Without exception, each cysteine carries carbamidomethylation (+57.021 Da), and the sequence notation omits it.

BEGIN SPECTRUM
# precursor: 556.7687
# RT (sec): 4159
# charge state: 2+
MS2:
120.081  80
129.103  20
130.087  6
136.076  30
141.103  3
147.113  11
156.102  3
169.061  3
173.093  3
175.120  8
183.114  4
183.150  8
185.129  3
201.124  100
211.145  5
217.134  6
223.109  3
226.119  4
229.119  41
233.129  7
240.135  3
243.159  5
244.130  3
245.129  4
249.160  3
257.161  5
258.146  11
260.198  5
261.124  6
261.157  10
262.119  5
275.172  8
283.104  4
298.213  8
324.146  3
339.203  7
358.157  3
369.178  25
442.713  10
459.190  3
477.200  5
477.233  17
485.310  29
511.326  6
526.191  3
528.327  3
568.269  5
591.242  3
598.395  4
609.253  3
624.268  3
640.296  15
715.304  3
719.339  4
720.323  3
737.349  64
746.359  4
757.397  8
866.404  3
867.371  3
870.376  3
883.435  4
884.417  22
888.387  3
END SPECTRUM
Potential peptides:
  DIFPYSENK (confidence 99%)
Modifications: none; Calculated mass: 1111.5186 Da; Precursor error: +3.8 ppm; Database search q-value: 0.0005; From protein: PC4 and SFRS1-interacting protein (PSIP1, O75475); Location: 57-65; Organism: Homo sapiens; Stretches of unproven order: D1-I2, S6-E7
Peak identities: a2 (201.12) | immonium F (120.08) | y6 (737.35) | b2 (229.12) | immonium Y (136.08) | y6^2+ (369.18) | y7 (884.42) | y1-H2O (129.10) | y4 (477.23) | y5 (640.30) | y1 (147.11) | y2 (261.16) | y7^2+ (442.71) | internal PY-CO (233.13) | y1-NH3 (130.09) | internal PY (261.12) | internal FP-CO (217.13) | internal PYSE (477.20) | y6-H2O (719.34) | internal FP (245.13) | y6-NH3 (720.32) | y2-NH3 (244.13) | internal PYSEN (591.24) | y7-H2O (866.40)

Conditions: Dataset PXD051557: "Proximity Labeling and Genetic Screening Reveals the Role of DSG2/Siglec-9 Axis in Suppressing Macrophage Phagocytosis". Taxonomy: Homo sapiens. Sample conditions: strain: A375 melanoma cell line; material: cells; extract: streptavidin enrichment of biotinylated proteins. Cleaved with trypsin. Note that the data were acquired on Q Exactive with HCD fragmentation.